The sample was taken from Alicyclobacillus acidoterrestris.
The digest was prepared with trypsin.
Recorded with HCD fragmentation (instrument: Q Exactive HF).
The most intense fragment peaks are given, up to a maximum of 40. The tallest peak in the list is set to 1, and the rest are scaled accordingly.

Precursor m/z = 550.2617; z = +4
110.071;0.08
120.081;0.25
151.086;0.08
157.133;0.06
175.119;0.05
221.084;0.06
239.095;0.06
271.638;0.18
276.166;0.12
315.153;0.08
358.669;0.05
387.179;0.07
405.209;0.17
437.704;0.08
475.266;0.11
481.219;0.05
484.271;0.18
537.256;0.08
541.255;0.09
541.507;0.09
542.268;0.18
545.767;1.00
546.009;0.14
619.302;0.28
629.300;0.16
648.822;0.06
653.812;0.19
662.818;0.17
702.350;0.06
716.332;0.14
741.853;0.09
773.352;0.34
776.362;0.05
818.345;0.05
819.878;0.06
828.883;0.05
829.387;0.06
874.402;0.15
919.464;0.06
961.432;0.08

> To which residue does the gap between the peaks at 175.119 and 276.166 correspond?
gap=101.047; residue=threonine (T); residue mass=101.048

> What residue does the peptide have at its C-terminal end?
The residue is arginine (R).

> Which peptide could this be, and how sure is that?
RPRFETTSDFSTGSSHETR
Confidence: firm

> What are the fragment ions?
ion	m/z
immonium H	110.071
immonium F	120.081
y1	175.119
y4^2+	271.638
y2	276.166
y5^2+	315.153
y6^2+	358.669
y7^2+	387.179
y3	405.209
y8^2+	437.704
y9^2+	481.219
b9-17^2+	537.256
y4	542.268
b9^2+	545.767
parent-17^4+	546.009
b10^2+	619.302
y5	629.300
b11-18^2+	653.812
b11^2+	662.818
y6	716.332
b13^2+	741.853
y7	773.352
b14-18^2+	776.362
b15-18^2+	819.878
b15^2+	828.883
b15^2+ 13C	829.387
y8	874.402
y9	961.432